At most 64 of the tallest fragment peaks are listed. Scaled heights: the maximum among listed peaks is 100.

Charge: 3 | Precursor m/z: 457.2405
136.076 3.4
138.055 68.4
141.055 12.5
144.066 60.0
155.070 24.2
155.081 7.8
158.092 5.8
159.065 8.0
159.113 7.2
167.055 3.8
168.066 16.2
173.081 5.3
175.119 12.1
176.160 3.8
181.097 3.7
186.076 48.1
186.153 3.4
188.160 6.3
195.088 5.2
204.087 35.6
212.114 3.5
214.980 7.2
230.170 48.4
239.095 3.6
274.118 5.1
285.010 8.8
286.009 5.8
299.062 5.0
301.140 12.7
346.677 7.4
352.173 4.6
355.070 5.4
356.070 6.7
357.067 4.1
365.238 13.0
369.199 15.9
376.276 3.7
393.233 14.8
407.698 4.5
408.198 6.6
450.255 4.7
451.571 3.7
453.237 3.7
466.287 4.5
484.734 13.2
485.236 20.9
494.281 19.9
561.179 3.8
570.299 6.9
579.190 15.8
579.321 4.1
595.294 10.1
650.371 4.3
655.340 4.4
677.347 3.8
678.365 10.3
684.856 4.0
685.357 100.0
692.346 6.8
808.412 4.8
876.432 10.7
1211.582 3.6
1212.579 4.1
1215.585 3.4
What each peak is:
175.119 y1
369.199 y3
595.294 y5
692.346 y6
346.677 y6++
876.432 y8
393.233 b1
494.281 b2
678.365 b4
158.092 y1-NH3
352.173 y3-NH3
365.238 a1
466.287 a2
650.371 a4
685.357 precursor++
136.076 Imm-Y
230.170 tag ion
Top hit: [+229.1629]-YTPSPPEHGR
Chance of being right: 0.99
Could also be: -
Molecular formula: C58[13C]4H93N16[15N]O18
Precursor mass error: +0.6 ppm
Intensity explained: 37%
Backbone bonds with an ion: 6 of 9
Source protein: Nectin-1 (NECTIN1, Q15223)
Position in protein: 338-347
Organism: Homo sapiens
Cleavage: one end was not made by the enzyme
Order not shown by the fragments: P3-S4, P6-E7, H8-G9

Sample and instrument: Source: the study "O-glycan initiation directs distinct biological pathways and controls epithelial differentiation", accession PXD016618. Species of origin: Homo sapiens. Recorded for this sample: run type: fraction series; strain: HaCaT; material: keratinocyte cell line; extract: Jacalin lectin enriched desialylated O-glycopeptides; method: TMT10plex, Orbitrap Fusion, HCD/ETD; mixed conditions: wild type, GALNT1 knockout, GALNT2 knockout, GALNT3 knockout (three clones each); fraction: high pH fraction 2. The digestion used trypsin.